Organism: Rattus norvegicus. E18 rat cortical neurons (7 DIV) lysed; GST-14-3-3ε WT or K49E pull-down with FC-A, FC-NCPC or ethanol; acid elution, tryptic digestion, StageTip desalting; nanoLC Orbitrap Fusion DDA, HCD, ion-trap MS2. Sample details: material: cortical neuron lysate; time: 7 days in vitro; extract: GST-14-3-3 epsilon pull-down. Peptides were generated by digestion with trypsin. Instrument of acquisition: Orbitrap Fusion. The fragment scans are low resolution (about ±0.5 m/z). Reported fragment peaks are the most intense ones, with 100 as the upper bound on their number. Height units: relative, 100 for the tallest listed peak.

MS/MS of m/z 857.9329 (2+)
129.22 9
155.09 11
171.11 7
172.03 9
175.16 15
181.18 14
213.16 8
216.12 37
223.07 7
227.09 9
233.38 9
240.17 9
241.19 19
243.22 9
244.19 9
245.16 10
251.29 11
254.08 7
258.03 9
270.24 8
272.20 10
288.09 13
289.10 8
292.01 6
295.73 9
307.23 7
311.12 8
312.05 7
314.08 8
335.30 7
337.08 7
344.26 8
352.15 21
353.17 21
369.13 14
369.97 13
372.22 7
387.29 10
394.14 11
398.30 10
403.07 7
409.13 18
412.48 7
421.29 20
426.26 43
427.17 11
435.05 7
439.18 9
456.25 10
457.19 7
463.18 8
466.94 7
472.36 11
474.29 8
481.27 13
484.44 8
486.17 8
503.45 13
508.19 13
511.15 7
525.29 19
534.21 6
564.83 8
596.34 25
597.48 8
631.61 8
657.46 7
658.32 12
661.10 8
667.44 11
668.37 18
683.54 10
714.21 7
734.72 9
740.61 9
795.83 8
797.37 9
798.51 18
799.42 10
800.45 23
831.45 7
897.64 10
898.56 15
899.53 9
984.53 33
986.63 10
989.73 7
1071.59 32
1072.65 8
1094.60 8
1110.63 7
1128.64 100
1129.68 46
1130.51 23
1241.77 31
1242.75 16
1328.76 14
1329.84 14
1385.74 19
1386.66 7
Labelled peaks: 175.16 y(1) +R, 272.20 y(2) +P, 426.26 y(4) +GP, 525.29 y(5) +V, 596.34 y(6) +A, 667.44 y(7) +A, 798.51 y(8) +M, 897.64 y(9) +V, 984.53 y(10) +S, 1071.59 y(11) +S, 1128.64 y(12) +G, 564.83 y(12)^2+, 1241.77 y(13) +L, 1328.76 y(14) +S, 1385.74 y(15) +G, 216.12 b(2) +SQ, 387.29 b(4) +NG, 474.29 b(5) +S, 1110.63 y(12)-H2O, 369.13 b(4)-H2O, 456.25 b(5)-H2O, 714.21 b(8)-NH3, 800.45 b(9)-H2O, 427.17 y(4) M+1, 597.48 y(6) M+1, 799.42 y(8) M+1, 1072.65 y(11) M+1, 1129.68 y(12) M+1, 1242.75 y(13) M+1, 1329.84 y(14) M+1, 1386.66 y(15) M+1
Call: SQNGSLGSSVMAAVGPPR [very strong]
Elemental formula: C70H119N23O25S
Precursor error: +2.6 ppm
Intensity explained: 48%
Backbone bonds with an ion: 15 of 17
Precursor neutral mass: 1713.851 Da